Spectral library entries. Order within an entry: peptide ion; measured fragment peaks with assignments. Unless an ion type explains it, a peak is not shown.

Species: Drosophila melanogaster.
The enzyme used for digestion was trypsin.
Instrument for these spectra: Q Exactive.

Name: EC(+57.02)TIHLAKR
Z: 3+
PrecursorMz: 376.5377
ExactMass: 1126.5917
ions:
- {mz: 84.045, i: 58, ann: "E-H2O immonium"}
- {mz: 84.081, i: 81, ann: "K-NH3 immonium"}
- {mz: 86.097, i: 100, ann: "L/I immonium"}
- {mz: 102.055, i: 34, ann: "a1"}
- {mz: 110.072, i: 59, ann: "H immonium"}
- {mz: 112.087, i: 7, ann: "R-NH3 immonium"}
- {mz: 133.043, i: 6, ann: "C(cam) immonium"}
- {mz: 158.093, i: 5, ann: "y1-NH3"}
- {mz: 175.119, i: 39, ann: "y1"}
- {mz: 272.070, i: 11, ann: "b2-H2O"}
- {mz: 303.215, i: 5, ann: "y2"}
- {mz: 312.700, i: 79, ann: "y5^2"}
- {mz: 352.197, i: 7, ann: "TIH internal"}
- {mz: 369.244, i: 17, ann: "y6^2"}
- {mz: 374.250, i: 17, ann: "y3"}
- {mz: 410.762, i: 6, ann: "y7-H2O^2"}
- {mz: 419.766, i: 23, ann: "y7^2"}
- {mz: 487.335, i: 32, ann: "y4"}
- {mz: 491.265, i: 6, ann: "y8-NH3^2"}
- {mz: 499.780, i: 9, ann: "y8^2"}
- {mz: 624.395, i: 28, ann: "y5"}
Confidence in the match: 0.99